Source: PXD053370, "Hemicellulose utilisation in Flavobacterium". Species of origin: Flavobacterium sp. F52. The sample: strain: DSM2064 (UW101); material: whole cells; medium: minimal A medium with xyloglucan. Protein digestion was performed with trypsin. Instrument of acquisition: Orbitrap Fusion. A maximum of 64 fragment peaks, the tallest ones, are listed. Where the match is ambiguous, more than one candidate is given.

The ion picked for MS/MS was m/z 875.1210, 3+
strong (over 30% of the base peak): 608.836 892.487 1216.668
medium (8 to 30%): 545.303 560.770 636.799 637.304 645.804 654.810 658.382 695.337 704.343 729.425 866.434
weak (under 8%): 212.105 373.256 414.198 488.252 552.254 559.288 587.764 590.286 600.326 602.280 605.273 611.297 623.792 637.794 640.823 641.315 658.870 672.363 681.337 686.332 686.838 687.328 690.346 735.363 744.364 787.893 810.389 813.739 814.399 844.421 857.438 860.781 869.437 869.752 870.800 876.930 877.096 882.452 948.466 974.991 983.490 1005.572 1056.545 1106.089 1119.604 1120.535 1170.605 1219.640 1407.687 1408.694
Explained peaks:
ion	m/z
internal PN	212.11
y3	373.26
b4	414.20
internal PNIY	488.25
y5	545.30
b10-17^2	552.25
internal PNIYA	559.29
b10^2	560.77
y11-17^2	600.33
y11^2	608.84
b11^2	611.30
b12-18^2	645.80
b12^2	654.81
y6	658.38
b13-18^2	695.34
b13^2	704.34
y7	729.43
b14-17^2	744.36
b16-18^2	857.44
b16^2	866.43
precursor-17^3	869.44
y8	892.49
b18^2	983.49
y9	1005.57
y10	1119.60
b10	1120.54
y11	1216.67
y22^2	1219.64
b13	1407.69
b13 13C	1408.69
Proposed peptide: GQVEVNDHLQTSVPNIYAIGDVVR
Confidence: confident, 99%
Modifications: none; Molecular formula: C114H183N33O38; Calculated monoisotopic mass: 2622.3402 Da; Precursor error: +0.4 ppm; Explained intensity: 74%; Bond coverage: 13 of 23; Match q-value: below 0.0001; Stretches of unproven order: G1-Q2, V3-E4, V5-Q10, G20-D21, V22-R24